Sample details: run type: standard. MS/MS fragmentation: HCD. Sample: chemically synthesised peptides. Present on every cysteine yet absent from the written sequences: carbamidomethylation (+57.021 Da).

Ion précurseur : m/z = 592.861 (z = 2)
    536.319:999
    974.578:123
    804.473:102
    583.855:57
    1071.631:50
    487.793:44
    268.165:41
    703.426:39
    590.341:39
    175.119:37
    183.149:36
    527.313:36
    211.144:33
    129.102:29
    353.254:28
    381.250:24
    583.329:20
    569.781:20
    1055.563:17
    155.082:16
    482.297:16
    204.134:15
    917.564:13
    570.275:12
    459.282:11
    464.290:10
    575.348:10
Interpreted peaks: 175.119 y1, 590.341 y4, 703.426 y5, 804.473 y6, 917.564 y7, 459.282 y7²⁺, 974.578 y8, 487.793 y8²⁺, 1071.631 y9, 536.319 y9²⁺, 211.144 b2, 268.165 b3, 381.250 b4, 482.297 b5, 527.313 y9-H2O²⁺, 464.290 b5-H2O, 183.149 a2, 353.254 a4, 583.855 precursor-H2O²⁺, 155.082 internal PG
Proposed peptide: IPGLTLTWKR (0.99)
Molecular formula: C56H93N15O13; Monoisotopic mass: 1183.7077 Da; Stretches of unproven order: T7-K9